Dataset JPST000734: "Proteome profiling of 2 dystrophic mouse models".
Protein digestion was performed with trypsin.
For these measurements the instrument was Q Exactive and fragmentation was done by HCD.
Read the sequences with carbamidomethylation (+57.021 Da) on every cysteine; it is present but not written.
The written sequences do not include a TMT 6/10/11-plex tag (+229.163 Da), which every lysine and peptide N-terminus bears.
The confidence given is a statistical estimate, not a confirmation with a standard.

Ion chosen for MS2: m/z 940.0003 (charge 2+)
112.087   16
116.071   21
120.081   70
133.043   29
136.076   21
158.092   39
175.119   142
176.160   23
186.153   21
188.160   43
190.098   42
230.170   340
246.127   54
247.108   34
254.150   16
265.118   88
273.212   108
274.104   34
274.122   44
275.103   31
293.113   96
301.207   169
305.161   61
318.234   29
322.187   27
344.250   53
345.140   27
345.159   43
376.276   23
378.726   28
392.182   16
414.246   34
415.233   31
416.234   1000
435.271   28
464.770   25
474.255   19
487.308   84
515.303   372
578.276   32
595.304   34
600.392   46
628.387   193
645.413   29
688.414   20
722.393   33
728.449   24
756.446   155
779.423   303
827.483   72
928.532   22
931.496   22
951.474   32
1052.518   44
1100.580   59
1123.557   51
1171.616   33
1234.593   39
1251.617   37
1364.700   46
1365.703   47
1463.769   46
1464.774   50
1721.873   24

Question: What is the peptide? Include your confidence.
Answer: ADVIQATGDAICIFR
Match confidence: 0.99

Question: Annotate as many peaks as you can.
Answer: y1 at 175.119, y2 at 322.187, y3 at 435.271, y4 at 595.304, y6 at 779.423, y8 at 951.474, y9 at 1052.518, y10 at 1123.557, y11 at 1251.617, y12 at 1364.700, y13 at 1463.769, b1 at 301.207, b2 at 416.234, b3 at 515.303, b4 at 628.387, b5 at 756.446, b6 at 827.483, b7 at 928.532, b9 at 1100.580, b10 at 1171.616, y1-NH3 at 158.092, y2-NH3 at 305.161, y4-NH3 at 578.276, y11-NH3 at 1234.593, a1 at 273.212, a3 at 487.308, a4 at 600.392, a5 at 728.449, precursor-NH3^2 at 931.496, internal-IC-CO at 246.127, internal-TGD at 274.104, internal-IC at 274.122, internal-ATGD at 345.140, internal-AIC at 345.159, imm(R-NH3) at 112.087, imm(F) at 120.081, imm(C(cam)) at 133.043, cleaved tag at 230.170, y12 M+1 at 1365.703, y13 M+1 at 1464.774

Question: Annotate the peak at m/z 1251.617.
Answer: The ion y11 gives the peak at m/z 1251.617; it corresponds to the last 11 residues (QATGDAICIFR), charge 1+.

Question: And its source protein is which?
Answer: FACT complex subunit SSRP1 (Ssrp1, Q08943), residues 189 to 203.

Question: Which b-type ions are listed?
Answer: b1, b2, b3, b4, b5, b6, b7, b9 and b10.